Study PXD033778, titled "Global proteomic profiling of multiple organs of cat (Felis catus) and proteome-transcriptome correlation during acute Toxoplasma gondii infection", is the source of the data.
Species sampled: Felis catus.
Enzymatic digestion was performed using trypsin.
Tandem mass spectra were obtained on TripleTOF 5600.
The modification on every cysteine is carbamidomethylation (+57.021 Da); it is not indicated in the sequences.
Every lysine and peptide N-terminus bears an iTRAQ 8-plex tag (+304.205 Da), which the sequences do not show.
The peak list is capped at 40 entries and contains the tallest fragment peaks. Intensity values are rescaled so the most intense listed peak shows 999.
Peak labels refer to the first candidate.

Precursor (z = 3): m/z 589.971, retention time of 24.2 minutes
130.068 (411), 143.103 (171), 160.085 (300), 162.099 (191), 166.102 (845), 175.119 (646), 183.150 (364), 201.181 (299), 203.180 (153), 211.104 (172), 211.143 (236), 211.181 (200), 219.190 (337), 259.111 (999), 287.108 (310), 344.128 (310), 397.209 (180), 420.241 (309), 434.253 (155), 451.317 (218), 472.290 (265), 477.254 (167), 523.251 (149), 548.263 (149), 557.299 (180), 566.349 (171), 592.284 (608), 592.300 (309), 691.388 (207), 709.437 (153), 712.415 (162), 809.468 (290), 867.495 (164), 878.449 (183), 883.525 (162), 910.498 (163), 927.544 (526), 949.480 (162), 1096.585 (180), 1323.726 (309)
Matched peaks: 175.119 is y1 +R, 878.449 is y8, 949.480 is y9 +A, 420.241 is b1 +D, 477.254 is b2 +G, 592.284 is b3 +D
Leading candidate: DGDVQAGANLSFNR [fairly confident, 90%]
Explained intensity: 18%
Bonds covered: 6 of 13
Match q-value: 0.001